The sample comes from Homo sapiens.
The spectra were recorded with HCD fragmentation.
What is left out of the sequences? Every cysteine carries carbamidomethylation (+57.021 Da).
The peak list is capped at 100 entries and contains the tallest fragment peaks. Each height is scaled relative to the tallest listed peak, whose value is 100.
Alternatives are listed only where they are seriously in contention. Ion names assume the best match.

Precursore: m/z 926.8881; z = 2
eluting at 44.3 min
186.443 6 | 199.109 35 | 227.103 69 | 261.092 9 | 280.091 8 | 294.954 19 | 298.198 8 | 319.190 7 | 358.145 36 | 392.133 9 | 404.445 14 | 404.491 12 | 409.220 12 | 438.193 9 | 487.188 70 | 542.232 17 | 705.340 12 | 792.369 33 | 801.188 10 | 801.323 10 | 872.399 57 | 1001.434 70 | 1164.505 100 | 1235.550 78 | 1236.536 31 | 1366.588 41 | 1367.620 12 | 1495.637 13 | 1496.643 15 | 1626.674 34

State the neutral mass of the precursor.
1851.762 Da, the result of (m/z minus 1.00728) times 2.

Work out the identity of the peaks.
y3 +AYR = 409.22; y7 = 872.40; y8 +E = 1001.43; y9 +Y = 1164.51; y10 +A = 1235.55; y11 +M = 1366.59; y12 +E = 1495.64; y13 +M = 1626.67; b2 +PE = 227.10; b3 +M = 358.15; b4 +E = 487.19; a2 = 199.11; int EM = 261.09; int MEM = 392.13; y12 isotope = 1496.64

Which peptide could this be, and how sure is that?
PEMEMAYEGQYDAYR
Reliability: confident, 99%